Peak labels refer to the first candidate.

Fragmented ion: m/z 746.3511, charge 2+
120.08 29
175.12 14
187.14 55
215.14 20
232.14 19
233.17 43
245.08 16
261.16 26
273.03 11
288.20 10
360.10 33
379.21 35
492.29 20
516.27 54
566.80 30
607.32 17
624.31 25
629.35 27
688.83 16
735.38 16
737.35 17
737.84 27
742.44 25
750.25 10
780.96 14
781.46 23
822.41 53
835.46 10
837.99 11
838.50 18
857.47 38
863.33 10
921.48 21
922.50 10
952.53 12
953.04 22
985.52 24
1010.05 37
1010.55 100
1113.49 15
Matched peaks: {"y4": 516.27, "y7": 857.47, "y3": 379.21, "b3": 360.10, "y9++": 566.80, "immonium F": 120.08, "precursor-NH3++": 737.84, "y5": 629.35, "y6": 742.44, "y10++": 624.31, "y8": 985.52, "y2": 232.14, "precursor-H2O++": 737.35, "b2": 245.08, "y11++": 688.83, "b9": 1113.49, "y1": 175.12, "b6": 750.25}
Best match: DEDFQDLLHFGR
Match confidence: 0.99
Mods: none
Chemical formula: C66H94N18O22
Precursor error: +5.8 ppm

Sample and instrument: Sample from Homo sapiens. Peptide fragmentation: HCD.